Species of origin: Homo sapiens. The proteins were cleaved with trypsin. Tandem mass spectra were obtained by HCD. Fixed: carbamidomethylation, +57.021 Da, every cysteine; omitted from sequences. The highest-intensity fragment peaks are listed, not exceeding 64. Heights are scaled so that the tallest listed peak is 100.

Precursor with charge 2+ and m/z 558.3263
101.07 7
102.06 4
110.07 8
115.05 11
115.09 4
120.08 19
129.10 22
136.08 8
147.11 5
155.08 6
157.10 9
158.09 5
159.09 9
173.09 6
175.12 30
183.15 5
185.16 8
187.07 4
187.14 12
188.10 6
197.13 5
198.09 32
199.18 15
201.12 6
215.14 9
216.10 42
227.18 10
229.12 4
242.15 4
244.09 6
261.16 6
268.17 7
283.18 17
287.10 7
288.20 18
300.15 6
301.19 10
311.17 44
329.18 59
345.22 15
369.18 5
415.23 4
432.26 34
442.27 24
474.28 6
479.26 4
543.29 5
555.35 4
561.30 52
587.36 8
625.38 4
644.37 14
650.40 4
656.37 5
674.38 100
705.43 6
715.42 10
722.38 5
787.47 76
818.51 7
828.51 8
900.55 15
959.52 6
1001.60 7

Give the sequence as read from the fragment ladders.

The precursor sits at m/z 558.3263 with charge 2+, so the neutral mass is 1114.638 Da.

From the C-terminus, the y series, with water plus one proton (19.018) as its origin:
y1 175.12: +156.10 = R
y2 288.20: +113.08 = L/I
y3 345.22: +57.02 = G
y4 432.26: +87.04 = S
y5 561.30: +129.04 = E
y6 674.38: +113.08 = L/I
y7 787.47: +113.09 = L/I
y8 900.55: +113.08 = L/I
y9 1001.60: +101.05 = T
Taking the last y ion from MH+ leaves 114.05 = perhaps N, or G + G

b ions in order from the N-terminus, measured from a proton (1.007):
b(n) 115.05: +114.04 = perhaps N, or G + G
b(n) 216.10: +101.05 = T
b(n) 329.18: +113.08 = L/I
b(n) 442.27: +113.09 = L/I
b(n) 555.35: +113.08 = L/I

What the steps support is <114.04>TLLLESGLR; they leave the rest open. L is written for L/I.

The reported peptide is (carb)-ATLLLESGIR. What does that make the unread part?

(carb)-A accounts for the 114.04 gap (calc. 114.043).
Total: 1114.635 Da calculated, 1114.638 Da from the precursor.

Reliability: 99%
Assignments:
102.06 immonium E
115.05 b1+
158.09 y1-NH3+
175.12 y1+
187.14 internal-TL-CO
188.10 a2+
197.13 internal-TL-H2O
198.09 b2-H2O+
199.18 internal-LL-CO
215.14 internal-TL
216.10 b2+
227.18 internal-LL
288.20 y2+
301.19 a3+
311.17 b3-H2O+
329.18 b3+
345.22 y3+
415.23 y4-NH3+
432.26 y4+
442.27 b4+
543.29 y5-H2O+
555.35 b5+
561.30 y5+
656.37 y6-H2O+
674.38 y6+
787.47 y7+
900.55 y8+
1001.60 y9+